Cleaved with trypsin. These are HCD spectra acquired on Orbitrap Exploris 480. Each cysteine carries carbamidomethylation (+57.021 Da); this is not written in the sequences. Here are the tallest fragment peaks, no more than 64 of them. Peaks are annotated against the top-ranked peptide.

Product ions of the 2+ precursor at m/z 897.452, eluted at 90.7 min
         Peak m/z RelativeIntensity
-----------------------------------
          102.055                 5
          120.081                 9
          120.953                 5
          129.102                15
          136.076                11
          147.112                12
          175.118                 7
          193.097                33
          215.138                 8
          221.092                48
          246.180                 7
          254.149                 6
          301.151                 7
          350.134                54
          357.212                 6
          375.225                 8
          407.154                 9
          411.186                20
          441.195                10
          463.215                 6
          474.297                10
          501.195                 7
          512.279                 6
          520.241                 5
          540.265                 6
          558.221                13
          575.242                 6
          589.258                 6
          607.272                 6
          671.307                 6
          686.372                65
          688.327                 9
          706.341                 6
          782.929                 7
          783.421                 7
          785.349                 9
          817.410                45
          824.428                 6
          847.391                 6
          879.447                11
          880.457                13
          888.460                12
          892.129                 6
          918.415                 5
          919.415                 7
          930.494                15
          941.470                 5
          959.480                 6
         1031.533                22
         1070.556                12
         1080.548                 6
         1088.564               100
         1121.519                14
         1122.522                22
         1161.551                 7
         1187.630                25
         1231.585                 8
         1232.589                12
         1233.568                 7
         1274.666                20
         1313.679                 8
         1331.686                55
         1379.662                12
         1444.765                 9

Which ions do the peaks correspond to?
y1	147.11
y2	246.18
y3	375.23
y4	474.30
y6	686.37
y7	817.41
y8	930.49
y9	1031.53
y10	1088.56
y11	1187.63
y12	1274.67
y13	1331.69
y14	1444.77
b2	221.09
b3	350.13
b4	463.22
b5	520.24
b6	607.27
b7	706.34
y1-18	129.10
y3-18	357.21
y10-18	1070.56
y13-18	1313.68
b6-18	589.26
b7-18	688.33
b10-18	959.48
a2	193.10
internal TI	215.14
internal GSVG	301.15
internal PDVE	441.20
internal PDVEV	540.27
imm(E)	102.06
imm(Y)	136.08

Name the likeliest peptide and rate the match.
1) GYEIGSVGTIMPDVEVK [99%]

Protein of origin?
Long-chain fatty acid--CoA ligase (DWX27_02440, A0A3E4KN69, Bacteroides intestinalis), residues 394 to 410 (other genes whose proteins hold it: 1).